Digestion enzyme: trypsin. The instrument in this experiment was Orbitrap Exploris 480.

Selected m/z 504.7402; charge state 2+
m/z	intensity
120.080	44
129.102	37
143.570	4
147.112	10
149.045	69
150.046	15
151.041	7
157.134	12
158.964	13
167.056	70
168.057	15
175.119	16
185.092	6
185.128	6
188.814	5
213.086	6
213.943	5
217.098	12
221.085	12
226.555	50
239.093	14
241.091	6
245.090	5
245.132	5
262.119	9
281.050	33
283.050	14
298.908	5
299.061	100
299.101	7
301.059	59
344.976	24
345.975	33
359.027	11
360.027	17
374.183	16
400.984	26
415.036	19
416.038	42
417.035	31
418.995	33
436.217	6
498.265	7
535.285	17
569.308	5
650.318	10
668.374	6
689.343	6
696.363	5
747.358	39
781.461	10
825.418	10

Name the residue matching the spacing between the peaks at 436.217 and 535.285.
The match is valine (V): gap 99.068, residue mass 99.068.

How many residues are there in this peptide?
It contains 9 residues.

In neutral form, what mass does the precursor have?
Result 1007.466 Da; calc: (m/z − 1.00728) × 2.

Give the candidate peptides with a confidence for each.
#1 FNPDVSSSR [almost certain]

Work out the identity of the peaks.
m/z 120.080: F immonium
m/z 175.119: y1
m/z 245.090: b2-NH3
m/z 262.119: b2
m/z 374.183: y7(2+)
m/z 436.217: y4
m/z 535.285: y5
m/z 650.318: y6
m/z 747.358: y7
Probable second peptide in the scan: VKIVAPPER (2+), giving y4 498.265, y5 569.308, y6 668.374, y7 781.461